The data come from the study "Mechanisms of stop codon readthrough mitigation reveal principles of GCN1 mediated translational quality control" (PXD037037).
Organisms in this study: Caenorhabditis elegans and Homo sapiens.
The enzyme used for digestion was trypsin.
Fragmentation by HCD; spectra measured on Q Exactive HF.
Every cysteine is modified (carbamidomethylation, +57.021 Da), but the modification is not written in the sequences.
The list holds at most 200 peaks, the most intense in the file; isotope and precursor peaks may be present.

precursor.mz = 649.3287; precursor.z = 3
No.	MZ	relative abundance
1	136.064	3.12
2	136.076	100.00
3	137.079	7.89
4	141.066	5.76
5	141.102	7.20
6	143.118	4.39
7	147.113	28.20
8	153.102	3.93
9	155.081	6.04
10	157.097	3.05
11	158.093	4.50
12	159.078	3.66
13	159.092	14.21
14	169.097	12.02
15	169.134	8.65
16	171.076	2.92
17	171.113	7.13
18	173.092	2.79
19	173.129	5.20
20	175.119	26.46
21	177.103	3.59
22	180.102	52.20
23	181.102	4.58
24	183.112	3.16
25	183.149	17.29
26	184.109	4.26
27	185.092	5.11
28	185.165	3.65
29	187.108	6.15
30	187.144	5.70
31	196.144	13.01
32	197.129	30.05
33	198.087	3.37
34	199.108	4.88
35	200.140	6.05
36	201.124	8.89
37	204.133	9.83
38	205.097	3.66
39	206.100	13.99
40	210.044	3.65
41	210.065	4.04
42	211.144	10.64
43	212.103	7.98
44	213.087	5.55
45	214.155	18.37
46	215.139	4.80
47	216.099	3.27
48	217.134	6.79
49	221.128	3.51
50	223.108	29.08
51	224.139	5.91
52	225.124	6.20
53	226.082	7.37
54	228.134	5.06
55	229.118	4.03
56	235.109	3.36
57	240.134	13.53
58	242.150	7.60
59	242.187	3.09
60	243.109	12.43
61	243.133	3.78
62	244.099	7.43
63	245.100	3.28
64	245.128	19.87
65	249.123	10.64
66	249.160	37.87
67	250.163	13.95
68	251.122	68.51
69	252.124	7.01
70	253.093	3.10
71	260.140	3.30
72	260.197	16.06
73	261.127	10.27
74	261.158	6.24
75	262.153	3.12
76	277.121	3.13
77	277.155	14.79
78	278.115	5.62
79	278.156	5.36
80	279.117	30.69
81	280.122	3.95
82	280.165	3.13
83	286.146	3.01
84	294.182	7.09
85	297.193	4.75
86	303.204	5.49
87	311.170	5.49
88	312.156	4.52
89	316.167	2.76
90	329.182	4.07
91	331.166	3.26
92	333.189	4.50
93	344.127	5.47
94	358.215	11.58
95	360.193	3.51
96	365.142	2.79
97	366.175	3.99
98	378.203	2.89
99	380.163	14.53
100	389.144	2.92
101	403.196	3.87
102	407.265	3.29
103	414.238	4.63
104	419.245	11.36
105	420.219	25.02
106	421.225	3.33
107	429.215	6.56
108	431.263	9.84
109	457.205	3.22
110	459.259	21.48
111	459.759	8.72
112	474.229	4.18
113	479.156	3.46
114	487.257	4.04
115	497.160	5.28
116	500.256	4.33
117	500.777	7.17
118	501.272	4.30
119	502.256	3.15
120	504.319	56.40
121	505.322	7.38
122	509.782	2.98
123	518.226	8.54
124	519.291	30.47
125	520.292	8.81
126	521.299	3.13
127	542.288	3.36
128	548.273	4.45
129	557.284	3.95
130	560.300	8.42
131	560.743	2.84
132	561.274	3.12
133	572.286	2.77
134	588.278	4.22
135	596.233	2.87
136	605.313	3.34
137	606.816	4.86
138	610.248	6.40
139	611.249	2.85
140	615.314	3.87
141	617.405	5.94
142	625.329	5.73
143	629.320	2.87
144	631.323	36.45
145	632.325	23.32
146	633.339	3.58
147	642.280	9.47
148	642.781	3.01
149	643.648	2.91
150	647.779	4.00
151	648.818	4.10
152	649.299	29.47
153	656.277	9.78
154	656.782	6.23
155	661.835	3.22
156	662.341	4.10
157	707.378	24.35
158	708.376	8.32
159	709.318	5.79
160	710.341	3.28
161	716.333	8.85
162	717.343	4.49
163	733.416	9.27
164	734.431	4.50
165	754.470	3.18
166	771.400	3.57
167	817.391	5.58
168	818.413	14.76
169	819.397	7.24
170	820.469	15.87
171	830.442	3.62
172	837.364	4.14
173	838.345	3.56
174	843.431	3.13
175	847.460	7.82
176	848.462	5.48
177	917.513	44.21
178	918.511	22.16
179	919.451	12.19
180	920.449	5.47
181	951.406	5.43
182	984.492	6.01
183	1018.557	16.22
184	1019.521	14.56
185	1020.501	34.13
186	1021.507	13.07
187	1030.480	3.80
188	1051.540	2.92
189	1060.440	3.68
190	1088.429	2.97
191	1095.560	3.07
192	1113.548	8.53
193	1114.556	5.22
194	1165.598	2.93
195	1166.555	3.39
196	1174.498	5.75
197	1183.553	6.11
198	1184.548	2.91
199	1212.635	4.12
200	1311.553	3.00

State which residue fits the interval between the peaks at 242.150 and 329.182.
The spacing of 87.032 matches serine (S), whose residue mass is 87.032.

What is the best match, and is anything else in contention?
QLSYNQVEDDHIPFLK (confident, 99%)

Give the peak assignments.
imm. Y (136.08), imm. Y M+1 (137.08), y1 (147.11), y3(2+) (204.13), a2 (214.16), b2-H2O (224.14), b2-NH3 (225.12), b2 (242.15), y2-H2O (242.19), y2 (260.20), b3-H2O (311.17), b3-NH3 (312.16), b3 (329.18), int(IPF) (358.22), int(DHI) (366.18), y3 (407.27), int(EDDH) (497.16), y4 (504.32), y4 M+1 (505.32), y9-H2O(2+) (548.27), y9(2+) (557.28), b5-H2O (588.28), y10(2+) (606.82), y5 (617.41), precursor-NH3(3+) (643.65), b11-H2O(2+) (656.28), b11-H2O(2+) M+1 (656.78), y11-H2O(2+) (661.84), y11-H2O(2+) M+1 (662.34), b6-H2O (716.33), y9 (1113.55), y9 M+1 (1114.56), b10-H2O (1174.50), y10 (1212.64), b11-H2O (1311.55)
Probably mixed in: LM(ox)PAAYDDGFNTLVSASR (3+), giving y1 (175.12), b2 (261.13), y2 (262.15), y3 (333.19), y4 (420.22), b4 (429.22), b5 (500.26), y5 (519.29), y7 (733.42), y8 (847.46)